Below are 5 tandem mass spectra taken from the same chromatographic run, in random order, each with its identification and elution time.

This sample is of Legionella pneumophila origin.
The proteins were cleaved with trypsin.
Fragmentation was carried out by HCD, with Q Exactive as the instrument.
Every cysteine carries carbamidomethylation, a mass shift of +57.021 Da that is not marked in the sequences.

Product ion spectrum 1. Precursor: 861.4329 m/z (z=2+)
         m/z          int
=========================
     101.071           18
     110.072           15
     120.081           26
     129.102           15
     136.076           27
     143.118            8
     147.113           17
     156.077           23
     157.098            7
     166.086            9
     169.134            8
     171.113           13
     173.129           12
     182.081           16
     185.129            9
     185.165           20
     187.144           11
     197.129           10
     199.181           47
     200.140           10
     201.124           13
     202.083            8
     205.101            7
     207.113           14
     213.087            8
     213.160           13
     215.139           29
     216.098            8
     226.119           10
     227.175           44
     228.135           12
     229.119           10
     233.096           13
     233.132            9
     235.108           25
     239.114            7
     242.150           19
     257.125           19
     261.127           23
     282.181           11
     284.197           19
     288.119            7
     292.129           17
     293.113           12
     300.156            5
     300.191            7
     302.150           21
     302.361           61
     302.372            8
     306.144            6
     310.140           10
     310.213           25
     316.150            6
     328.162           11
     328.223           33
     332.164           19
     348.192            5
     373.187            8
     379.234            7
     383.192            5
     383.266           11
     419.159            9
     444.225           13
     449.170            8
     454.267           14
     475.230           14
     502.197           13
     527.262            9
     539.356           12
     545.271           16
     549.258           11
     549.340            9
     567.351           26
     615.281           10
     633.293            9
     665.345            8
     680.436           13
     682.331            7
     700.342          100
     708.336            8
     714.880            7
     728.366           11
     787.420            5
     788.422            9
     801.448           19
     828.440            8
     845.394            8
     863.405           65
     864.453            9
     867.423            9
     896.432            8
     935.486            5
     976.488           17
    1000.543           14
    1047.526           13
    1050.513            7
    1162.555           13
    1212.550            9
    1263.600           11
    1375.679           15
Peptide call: ILTMTDAIYPQFATH, 99%
Peak annotations: {"101.071": "immonium Q", "110.072": "immonium H", "120.081": "immonium F", "136.076": "immonium Y", "156.077": "y1", "199.181": "a2", "227.175": "b2", "239.114": "y2-H2O", "257.125": "y2", "288.119": "int TDA", "300.156": "int DAI", "310.213": "b3-H2O", "328.162": "y3", "328.223": "b3", "348.192": "int AIY", "373.187": "int PQF", "419.159": "int MTDA", "444.225": "int PQFA", "449.170": "int TMTD", "475.230": "y4", "545.271": "int PQFAT", "682.331": "y6-H2O", "700.342": "y6", "728.366": "b7-H2O", "845.394": "y7-H2O", "863.405": "y7", "976.488": "y8", "1047.526": "y9", "1162.555": "y10", "1263.600": "y11"}
Elution time: 43.1 minutes

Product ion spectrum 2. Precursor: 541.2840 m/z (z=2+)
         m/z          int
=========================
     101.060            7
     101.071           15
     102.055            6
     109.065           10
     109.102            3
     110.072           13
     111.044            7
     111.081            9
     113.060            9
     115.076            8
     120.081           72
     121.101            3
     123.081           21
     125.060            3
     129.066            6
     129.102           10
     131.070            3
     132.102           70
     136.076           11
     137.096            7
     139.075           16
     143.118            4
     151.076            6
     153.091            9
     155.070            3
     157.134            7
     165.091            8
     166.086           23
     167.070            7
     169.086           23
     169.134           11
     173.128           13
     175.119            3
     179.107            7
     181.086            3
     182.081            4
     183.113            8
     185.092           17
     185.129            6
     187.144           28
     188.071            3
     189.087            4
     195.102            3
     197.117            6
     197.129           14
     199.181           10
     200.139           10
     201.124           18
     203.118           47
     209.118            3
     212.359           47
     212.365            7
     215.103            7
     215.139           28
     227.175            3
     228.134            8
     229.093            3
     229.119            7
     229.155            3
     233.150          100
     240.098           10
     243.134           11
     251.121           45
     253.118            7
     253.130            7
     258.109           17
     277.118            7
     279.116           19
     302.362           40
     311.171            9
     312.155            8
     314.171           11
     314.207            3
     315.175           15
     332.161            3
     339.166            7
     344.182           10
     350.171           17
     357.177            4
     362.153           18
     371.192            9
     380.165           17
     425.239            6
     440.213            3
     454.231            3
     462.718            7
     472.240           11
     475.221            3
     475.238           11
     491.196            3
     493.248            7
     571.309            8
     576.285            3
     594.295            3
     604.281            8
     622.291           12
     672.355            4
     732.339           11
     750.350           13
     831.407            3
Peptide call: FMTLEQVTL, 99%
Peak annotations: {"101.071": "immonium Q", "102.055": "immonium E", "120.081": "immonium F", "132.102": "y1", "215.139": "y2-H2O", "233.150": "y2", "251.121": "a2", "279.116": "b2", "314.207": "y3-H2O", "339.166": "int EQV-H2O", "344.182": "int TLE", "357.177": "int EQV", "362.153": "b3-H2O", "371.192": "int LEQ", "380.165": "b3", "472.240": "int TLEQ", "475.221": "int MTLE", "475.238": "b4-H2O", "493.248": "b4", "571.309": "y5-H2O", "594.295": "a5", "604.281": "b5-H2O", "622.291": "b5", "732.339": "b6-H2O", "750.350": "b6", "831.407": "b7-H2O"}
Elution time: 48.2 minutes

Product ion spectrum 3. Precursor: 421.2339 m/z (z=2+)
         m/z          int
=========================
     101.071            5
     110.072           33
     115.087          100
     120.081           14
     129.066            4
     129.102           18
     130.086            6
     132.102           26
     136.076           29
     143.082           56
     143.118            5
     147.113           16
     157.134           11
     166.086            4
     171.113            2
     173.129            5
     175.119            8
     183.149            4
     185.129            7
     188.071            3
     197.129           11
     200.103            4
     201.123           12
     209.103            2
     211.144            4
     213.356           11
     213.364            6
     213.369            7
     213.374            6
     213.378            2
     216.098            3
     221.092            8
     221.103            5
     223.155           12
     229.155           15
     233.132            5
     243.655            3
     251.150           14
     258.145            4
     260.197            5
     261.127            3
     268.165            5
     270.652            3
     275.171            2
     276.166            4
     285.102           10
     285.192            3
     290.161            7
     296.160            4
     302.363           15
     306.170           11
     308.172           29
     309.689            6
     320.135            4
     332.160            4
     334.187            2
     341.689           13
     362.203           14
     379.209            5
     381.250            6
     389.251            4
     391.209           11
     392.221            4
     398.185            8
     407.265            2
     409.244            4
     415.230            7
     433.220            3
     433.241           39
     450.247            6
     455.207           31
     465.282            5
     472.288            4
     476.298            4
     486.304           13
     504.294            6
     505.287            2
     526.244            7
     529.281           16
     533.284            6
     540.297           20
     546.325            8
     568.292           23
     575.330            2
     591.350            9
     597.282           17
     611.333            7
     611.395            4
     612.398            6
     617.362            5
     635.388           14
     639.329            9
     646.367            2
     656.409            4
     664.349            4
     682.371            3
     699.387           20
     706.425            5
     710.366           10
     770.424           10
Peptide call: AAGIHM(+15.99)IL, 99%
Peak annotations: {"110.072": "immonium H", "115.087": "a2", "132.102": "y1", "143.082": "b2", "200.103": "b3", "308.172": "int GIH", "379.209": "int AGIH", "392.221": "y3", "398.185": "int IHM(+15.99)", "450.247": "b5", "455.207": "int GIHM(+15.99)", "465.282": "y4-CH4SO", "529.281": "y4", "533.284": "b6-CH4SO", "597.282": "b6", "635.388": "y6-CH4SO", "646.367": "b7-CH4SO", "682.371": "a7", "699.387": "y6", "706.425": "y7-CH4SO", "710.366": "b7", "770.424": "y7"}
Elution time: 25.8 minutes

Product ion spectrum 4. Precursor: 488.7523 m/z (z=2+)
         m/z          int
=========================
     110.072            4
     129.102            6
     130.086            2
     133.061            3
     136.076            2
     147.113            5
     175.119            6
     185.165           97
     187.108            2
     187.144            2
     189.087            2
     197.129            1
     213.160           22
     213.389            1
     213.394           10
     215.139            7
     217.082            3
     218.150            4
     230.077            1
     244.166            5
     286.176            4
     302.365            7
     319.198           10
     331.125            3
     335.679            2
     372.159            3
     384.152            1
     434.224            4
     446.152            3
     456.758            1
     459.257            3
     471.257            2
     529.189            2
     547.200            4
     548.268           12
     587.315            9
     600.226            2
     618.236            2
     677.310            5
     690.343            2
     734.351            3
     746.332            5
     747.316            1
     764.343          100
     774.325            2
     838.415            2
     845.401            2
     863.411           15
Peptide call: LVSQ(+0.98)NDTAK, 98%
Peak annotations: {"129.102": "y1-H2O", "130.086": "y1-NH3", "147.113": "y1", "185.165": "a2", "187.108": "int VS", "189.087": "int SQ(+0.98)-CO", "213.160": "b2", "217.082": "int SQ(+0.98)", "218.150": "y2", "230.077": "int ND", "319.198": "y3", "331.125": "int SQ(+0.98)N", "434.224": "y4", "446.152": "int SQ(+0.98)ND", "548.268": "y5", "677.310": "y6", "746.332": "y7-H2O", "747.316": "y7-NH3", "764.343": "y7", "845.401": "y8-H2O", "863.411": "y8"}
Elution time: 8.5 minutes

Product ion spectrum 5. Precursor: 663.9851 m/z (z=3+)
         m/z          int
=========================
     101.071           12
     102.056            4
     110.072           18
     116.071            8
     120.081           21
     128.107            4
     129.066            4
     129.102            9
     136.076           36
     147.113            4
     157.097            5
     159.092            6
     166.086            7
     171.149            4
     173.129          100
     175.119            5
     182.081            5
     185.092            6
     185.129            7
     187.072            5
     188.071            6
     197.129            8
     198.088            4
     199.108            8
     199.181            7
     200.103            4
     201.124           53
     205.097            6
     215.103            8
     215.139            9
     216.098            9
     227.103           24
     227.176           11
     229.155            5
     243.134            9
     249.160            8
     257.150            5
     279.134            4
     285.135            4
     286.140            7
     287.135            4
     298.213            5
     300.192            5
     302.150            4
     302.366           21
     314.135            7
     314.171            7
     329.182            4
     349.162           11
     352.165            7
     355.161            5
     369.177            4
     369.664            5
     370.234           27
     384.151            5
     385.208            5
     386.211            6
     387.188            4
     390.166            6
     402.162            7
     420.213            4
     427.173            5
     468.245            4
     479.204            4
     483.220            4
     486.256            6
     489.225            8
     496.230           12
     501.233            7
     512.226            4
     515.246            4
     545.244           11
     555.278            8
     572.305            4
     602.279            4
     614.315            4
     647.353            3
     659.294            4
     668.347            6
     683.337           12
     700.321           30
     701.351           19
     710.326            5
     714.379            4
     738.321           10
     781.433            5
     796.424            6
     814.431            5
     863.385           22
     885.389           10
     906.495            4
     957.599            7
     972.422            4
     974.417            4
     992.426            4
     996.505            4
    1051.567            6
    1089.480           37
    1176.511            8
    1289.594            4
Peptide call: TVVDASQISPEYPNHFW, 99%
Peak annotations: {"101.071": "immonium Q", "102.056": "immonium E", "110.072": "immonium H", "120.081": "immonium F", "136.076": "immonium Y", "157.097": "int SP-CO", "159.092": "immonium W", "173.129": "a2", "185.092": "int SP", "187.072": "int DA", "198.088": "int SQ-H2O", "199.108": "int PE-CO", "201.124": "b2", "205.097": "y1", "215.103": "int VD", "216.098": "int SQ", "227.103": "int PE", "285.135": "int HF", "286.140": "int VDA", "287.135": "int ASQ", "300.192": "b3", "314.135": "int SPE", "314.171": "int VVD", "329.182": "int SQI", "349.162": "int PNH", "352.165": "y2", "385.208": "int VVDA", "390.166": "int PEY", "402.162": "int DASQ", "468.245": "b5-H2O", "486.256": "b5", "489.225": "y3", "496.230": "int PNHF", "512.226": "int YPNH", "545.244": "y8²⁺", "555.278": "b6-H2O", "683.337": "b7-H2O", "700.321": "y5", "701.351": "b7", "738.321": "int PEYPNH", "796.424": "b8-H2O", "814.431": "b8", "863.385": "y6", "974.417": "y7-H2O", "992.426": "y7", "1089.480": "y8", "1176.511": "y9", "1289.594": "y10"}
Elution time: 41.3 minutes